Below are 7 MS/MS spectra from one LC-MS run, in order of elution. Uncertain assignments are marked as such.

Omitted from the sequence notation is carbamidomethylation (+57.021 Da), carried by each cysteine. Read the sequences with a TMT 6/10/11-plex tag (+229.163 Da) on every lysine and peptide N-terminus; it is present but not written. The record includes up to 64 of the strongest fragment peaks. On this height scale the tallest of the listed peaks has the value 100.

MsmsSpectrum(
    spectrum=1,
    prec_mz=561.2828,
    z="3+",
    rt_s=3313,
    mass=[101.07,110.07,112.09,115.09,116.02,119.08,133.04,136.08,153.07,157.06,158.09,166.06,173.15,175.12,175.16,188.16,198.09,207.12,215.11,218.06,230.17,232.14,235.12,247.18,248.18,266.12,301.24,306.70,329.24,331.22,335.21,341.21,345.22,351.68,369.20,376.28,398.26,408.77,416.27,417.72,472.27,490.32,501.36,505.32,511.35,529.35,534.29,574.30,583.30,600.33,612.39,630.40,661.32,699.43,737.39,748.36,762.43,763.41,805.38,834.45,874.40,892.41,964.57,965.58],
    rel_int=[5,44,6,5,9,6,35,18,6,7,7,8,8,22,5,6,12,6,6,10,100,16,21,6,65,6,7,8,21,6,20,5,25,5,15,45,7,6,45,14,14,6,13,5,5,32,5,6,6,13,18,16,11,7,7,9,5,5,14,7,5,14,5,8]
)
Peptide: VSITCSGSSNN(+0.98)IGR, 80% or VSITCSGSSN(+0.98)NIGR, 15%
These differ only in where the modification sits.
Neutral mass: 1680.827 Da
Identified fragments under the best match: y1 175.12, y2 232.14, y3 345.22, y5 574.30, y6 661.32, y7 748.36, y8 805.38, y9 892.41, b1 329.24, b2 416.27, b3 529.35, b4 630.40, y1-NH3 158.09, y2-NH3 215.11, y9-H2O 874.40, b2-H2O 398.26, b3-H2O 511.35, b4-H2O 612.39, a1 301.24, a3 501.36, immonium R-NH3 112.09, immonium C(cam) 133.04, cleaved tag 230.17

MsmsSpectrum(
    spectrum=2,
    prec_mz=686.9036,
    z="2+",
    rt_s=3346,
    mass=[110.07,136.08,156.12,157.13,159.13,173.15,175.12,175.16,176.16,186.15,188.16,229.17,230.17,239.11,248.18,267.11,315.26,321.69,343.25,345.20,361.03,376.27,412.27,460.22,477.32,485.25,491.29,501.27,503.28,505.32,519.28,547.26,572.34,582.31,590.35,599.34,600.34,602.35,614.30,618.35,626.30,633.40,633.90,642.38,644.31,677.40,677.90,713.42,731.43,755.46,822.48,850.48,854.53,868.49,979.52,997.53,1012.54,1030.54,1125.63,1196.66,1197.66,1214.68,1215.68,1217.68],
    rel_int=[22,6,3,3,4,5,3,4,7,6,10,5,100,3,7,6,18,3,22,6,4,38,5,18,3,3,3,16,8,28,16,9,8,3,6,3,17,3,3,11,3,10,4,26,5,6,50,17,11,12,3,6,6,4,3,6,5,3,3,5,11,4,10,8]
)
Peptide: none found
Neutral mass: 1371.793 Da

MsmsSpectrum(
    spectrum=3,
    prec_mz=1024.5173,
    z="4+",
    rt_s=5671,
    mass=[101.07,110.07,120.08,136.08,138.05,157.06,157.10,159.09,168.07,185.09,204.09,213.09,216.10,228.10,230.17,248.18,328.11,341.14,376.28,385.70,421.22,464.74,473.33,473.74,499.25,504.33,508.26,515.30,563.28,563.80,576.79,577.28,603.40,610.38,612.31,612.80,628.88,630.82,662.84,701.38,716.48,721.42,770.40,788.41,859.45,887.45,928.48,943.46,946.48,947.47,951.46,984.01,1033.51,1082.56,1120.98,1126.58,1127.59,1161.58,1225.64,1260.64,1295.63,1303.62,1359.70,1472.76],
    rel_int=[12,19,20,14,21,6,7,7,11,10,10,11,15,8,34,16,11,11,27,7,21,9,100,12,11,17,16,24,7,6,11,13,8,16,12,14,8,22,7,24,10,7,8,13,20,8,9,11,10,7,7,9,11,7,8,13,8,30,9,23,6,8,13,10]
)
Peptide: DGLWSASSQVVLPSSSTFQGPDDYLVCEVQHPK at M+3, 85%
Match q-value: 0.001
Neutral mass: 4094.040 Da (M+3 peak)
Residues the ladder does not order: D1-L3, P13-Q19, G20-L25, C27-Q30
Identified fragments: y1 376.28, y2 473.33, y3 610.38, y7 1126.58, y7++ 563.80, y8 1225.64, y14++ 943.46, b3 515.30, b4 701.38, b5 788.41, b6 859.45, b7 946.48, b8 1033.51, b9 1161.58, b10 1260.64, b11 1359.70, b12 1472.76, y4-NH3 721.42, b5-H2O 770.40, b7-H2O 928.48, internal PS-CO 157.10, internal PS 185.09, internal PD 213.09, internal SQ 216.10, internal PDD 328.11, immonium Q 101.07, immonium H 110.07, immonium F 120.08, immonium Y 136.08, immonium W 159.09, cleaved tag 230.17

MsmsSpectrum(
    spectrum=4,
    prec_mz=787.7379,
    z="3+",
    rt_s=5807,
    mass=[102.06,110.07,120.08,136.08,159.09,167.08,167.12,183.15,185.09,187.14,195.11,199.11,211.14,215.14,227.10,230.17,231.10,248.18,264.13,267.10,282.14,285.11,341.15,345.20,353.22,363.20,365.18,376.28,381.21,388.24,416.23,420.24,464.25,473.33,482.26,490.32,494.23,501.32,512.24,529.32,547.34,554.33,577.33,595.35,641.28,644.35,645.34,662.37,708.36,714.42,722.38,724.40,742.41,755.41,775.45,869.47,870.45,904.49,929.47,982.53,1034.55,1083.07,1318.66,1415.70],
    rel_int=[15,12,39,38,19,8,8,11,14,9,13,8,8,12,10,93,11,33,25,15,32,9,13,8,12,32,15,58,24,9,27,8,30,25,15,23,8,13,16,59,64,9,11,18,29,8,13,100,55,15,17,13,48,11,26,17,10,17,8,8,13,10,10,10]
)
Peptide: YYYIAAEEISWDYSK at M+2, 25% or DHSRTRMSNQESDPNK at M+1, 5%
Different peptides fit this precursor.
Neutral mass: 2360.192 Da (M+2 peak)
Identified fragments under the best match: y1 376.28, y5++ 464.25, immonium E 102.06, immonium Y 136.08, immonium W 159.09, cleaved tag 230.17

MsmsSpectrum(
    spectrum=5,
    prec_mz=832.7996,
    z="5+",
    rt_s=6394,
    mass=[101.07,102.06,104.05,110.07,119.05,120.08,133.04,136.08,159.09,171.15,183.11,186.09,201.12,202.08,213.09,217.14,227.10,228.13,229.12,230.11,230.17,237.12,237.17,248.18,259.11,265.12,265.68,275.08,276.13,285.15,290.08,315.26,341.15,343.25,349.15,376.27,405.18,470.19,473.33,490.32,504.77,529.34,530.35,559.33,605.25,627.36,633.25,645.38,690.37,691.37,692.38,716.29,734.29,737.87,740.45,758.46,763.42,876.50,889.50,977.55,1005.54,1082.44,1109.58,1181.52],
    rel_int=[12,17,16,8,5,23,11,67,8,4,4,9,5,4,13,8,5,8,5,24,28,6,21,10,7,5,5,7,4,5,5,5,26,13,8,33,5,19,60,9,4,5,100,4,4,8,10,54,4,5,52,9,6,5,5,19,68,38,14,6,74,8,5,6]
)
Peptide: IFSDALEPDQEYTYGQVVQFECNSGYMLDGPK at M+1, 75% or IFSDALEPDQEYTYGQVVQFECN(+0.98)SGYMLDGPK, 10%
Either deamidation, or the instrument picked a heavier isotope.
Source protein: Complement factor H (CFH, Q28085)
Position in protein: 157-188
Neutral mass: 4158.962 Da (M+1 peak)
Identified fragments under the best match: y1 376.27, y2 473.33, y2++ 237.17, y3 530.35, y3++ 265.68, y4 645.38, y5 758.46, y6 889.50, y8 1109.58, b1 343.25, b2 490.32, b4 692.38, b5 763.42, b6 876.50, b7 1005.54, y4-H2O 627.36, y5-H2O 740.45, a1 315.26, a7 977.55, internal GQ 186.09, internal LD-CO 201.12, internal NS 202.08, internal PD 213.09, internal EP 227.10, internal QV 228.13, internal LD 229.12, internal YT-CO 237.12, internal NSG 259.11, internal YT 265.12, internal CN 275.08, internal QF 276.13, internal GQV 285.15, internal EC 290.08, internal PDQ 341.15, internal YGQ 349.15, internal QFE 405.18, internal EPDQ 470.19, internal PDQEY 633.25, internal PDQEYT 734.29, immonium Q 101.07, immonium E 102.06, immonium M 104.05, immonium F 120.08, immonium C(cam) 133.04, immonium Y 136.08, cleaved tag 230.17

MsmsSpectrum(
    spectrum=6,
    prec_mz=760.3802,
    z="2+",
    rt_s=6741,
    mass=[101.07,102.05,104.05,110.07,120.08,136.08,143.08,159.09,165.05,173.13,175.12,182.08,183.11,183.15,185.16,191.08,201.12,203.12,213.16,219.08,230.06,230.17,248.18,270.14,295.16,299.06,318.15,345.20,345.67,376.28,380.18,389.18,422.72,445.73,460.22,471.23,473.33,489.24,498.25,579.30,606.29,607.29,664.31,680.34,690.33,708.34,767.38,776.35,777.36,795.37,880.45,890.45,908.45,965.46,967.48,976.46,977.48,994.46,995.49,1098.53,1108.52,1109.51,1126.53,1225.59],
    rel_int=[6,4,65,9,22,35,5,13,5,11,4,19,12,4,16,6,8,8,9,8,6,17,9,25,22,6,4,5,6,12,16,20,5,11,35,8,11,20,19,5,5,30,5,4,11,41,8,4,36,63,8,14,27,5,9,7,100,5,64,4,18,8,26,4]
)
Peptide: DDFTSLSMVLY, 99%
Precursor mass error: -1.3 ppm
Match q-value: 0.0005
Source protein: Vitamin D-binding protein (I7CT57)
Position in protein: 38-48
Neutral mass: 1518.746 Da
Residues the ladder does not order: none
Identified fragments: y1 182.08, y2 295.16, b1 345.20, b2 460.22, b3 607.29, b4 708.34, b5 795.37, b6 908.45, b7 995.49, b8 1126.53, b9 1225.59, b4-H2O 690.33, b5-H2O 777.36, b6-H2O 890.45, b7-H2O 977.48, b8-H2O 1108.52, a3 579.30, a4 680.34, a5 767.38, a6 880.45, a8 1098.53, internal SL-CO 173.13, internal SL-H2O 183.11, internal VL-CO 185.16, internal SM-CO 191.08, internal SL 201.12, internal VL 213.16, internal SM 219.08, internal SMV 318.15, immonium M 104.05, immonium F 120.08, immonium Y 136.08, cleaved tag 230.17

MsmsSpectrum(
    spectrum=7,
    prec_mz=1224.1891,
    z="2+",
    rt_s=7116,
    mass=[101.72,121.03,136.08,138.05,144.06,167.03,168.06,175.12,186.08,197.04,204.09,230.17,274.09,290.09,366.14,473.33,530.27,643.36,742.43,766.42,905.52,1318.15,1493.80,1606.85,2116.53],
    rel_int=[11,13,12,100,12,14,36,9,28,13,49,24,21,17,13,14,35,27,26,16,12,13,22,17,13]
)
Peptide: GQDLVVLPLTITSDFIPSFR, 90%
Precursor mass error: -1.6 ppm
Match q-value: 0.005
Source protein: Complement C3 (C3, Q2UVX4)
Position in protein: 509-528
Neutral mass: 2446.364 Da
Residues the ladder does not order: G1-D3, V6-L7, P8-D14, F15-F19
Identified fragments: y1 175.12, y6 766.42, y13 1493.80, b3 530.27, b4 643.36, b5 742.43, cleaved tag 230.17

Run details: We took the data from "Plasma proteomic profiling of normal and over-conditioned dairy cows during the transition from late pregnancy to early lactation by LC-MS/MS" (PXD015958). Source species: Bos taurus. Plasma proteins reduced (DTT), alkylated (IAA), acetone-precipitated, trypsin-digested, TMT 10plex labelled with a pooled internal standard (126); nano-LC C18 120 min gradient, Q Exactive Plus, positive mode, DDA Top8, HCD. enzyme=trypsin. The data come from Q Exactive Plus.